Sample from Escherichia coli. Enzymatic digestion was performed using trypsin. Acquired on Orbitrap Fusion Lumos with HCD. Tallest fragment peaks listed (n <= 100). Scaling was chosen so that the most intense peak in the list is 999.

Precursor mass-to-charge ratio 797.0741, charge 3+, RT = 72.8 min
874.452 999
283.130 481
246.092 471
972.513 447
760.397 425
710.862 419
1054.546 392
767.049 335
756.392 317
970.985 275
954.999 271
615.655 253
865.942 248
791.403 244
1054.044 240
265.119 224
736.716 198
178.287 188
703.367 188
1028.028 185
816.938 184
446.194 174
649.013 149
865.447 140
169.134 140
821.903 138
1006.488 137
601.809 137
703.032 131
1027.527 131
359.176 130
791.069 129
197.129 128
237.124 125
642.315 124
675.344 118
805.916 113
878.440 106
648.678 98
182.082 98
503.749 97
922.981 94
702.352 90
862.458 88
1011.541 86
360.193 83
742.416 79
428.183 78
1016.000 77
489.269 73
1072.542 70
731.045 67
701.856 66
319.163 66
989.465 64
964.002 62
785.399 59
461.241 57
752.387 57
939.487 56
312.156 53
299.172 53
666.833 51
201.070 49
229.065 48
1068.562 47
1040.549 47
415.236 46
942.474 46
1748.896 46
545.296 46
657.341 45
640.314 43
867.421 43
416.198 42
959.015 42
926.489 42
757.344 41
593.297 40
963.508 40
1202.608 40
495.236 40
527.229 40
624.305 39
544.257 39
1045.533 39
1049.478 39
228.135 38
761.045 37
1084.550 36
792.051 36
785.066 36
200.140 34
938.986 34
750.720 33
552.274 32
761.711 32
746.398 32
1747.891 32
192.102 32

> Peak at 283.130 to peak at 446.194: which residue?
The distance between the peaks is 163.064, which fits the residue mass of tyrosine (Y), 163.063.

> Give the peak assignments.
182.082 -> y1+ +Y; 283.130 -> y2+ +T; 446.194 -> y3+ +Y; 642.315 -> y5+ +PV; 757.344 -> y6+ +D; 1006.488 -> b9+; 503.749 -> b9++; 552.274 -> b10++ +P; 1202.608 -> b11+ +V; 601.809 -> b11++; 675.344 -> b12++ +F; 710.862 -> b13++ +A; 760.397 -> b14++ +V; 816.938 -> b15++ +L; 1747.891 -> b16+ +D; 874.452 -> b16++; 922.981 -> b17++ +P; 972.513 -> b18++ +V; 1054.044 -> b19++ +Y; 265.119 -> y2-H2O+; 428.183 -> y3-H2O+; 624.305 -> y5-H2O+; 989.465 -> b9-NH3+; 495.236 -> b9-NH3++; 593.297 -> b11-NH3++; 666.833 -> b12-NH3++; 701.856 -> b13-H2O++; 702.352 -> b13-NH3++; 865.447 -> b16-H2O++; 865.942 -> b16-NH3++; 963.508 -> b18-H2O++; 964.002 -> b18-NH3++; 1045.533 -> b19-NH3++; 791.069 -> prec-H2O+++; 791.403 -> prec-NH3+++; 169.134 -> int PV-CO; 197.129 -> int PV; 200.140 -> int VQ-CO; 228.135 -> int VQ; 312.156 -> int DPV; 360.193 -> int PVY; 415.236 -> int PVFA; 461.241 -> int PVYT; 1054.546 -> b19++ iso1; 1748.896 -> b16+ iso1

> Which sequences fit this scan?
QAFHSAHVQPVFAVLDPVYTY
Confidence in the match: 0.95
Could also be: -

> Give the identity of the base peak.
m/z 874.452 is due to b16++, that is, the first 16 residues (QAFHSAHVQPVFAVLD), charge 2+.